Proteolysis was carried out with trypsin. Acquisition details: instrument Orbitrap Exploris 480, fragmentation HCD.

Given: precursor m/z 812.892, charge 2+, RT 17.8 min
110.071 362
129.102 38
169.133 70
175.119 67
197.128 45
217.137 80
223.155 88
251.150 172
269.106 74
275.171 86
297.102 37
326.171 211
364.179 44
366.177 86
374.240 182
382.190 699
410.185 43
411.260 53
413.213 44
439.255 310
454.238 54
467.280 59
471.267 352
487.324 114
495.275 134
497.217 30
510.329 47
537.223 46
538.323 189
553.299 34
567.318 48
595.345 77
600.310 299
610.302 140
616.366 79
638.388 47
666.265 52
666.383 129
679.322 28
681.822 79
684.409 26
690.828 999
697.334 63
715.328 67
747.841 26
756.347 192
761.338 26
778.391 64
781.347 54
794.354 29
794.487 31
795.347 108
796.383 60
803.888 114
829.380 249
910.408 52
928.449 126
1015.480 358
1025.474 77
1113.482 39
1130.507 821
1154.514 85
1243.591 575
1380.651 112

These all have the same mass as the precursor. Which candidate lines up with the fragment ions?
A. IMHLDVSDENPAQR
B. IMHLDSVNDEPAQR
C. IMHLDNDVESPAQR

Choice B, IMHLDSVNDEPAQR. b and y ions matched in the spectrum: 13 for A, 17 for B and 12 for C.

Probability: 99%
Peak identities: 175.119 [y1], 471.267 [y4], 600.310 [y5], 829.380 [y7], 928.449 [y8], 1015.480 [y9], 1130.507 [y10], 1243.591 [y11], 1380.651 [y12], 690.828 [y12²⁺], 756.347 [y13²⁺], 382.190 [b3], 495.275 [b4], 610.302 [b5], 697.334 [b6], 1025.474 [b9], 1154.514 [b10], 454.238 [y4-NH3], 1113.482 [y10-NH3], 681.822 [y12-H2O²⁺], 747.841 [y13-NH3²⁺], 364.179 [b3-H2O], 679.322 [b6-H2O], 778.391 [b7-H2O], 217.137 [a2], 467.280 [a4], 803.888 [prec-H2O²⁺], 223.155 [int HL-CO], 251.150 [int HL], 269.106 [int MH], 366.177 [int HLD], 497.217 [int MHLD], 110.071 [immonium H]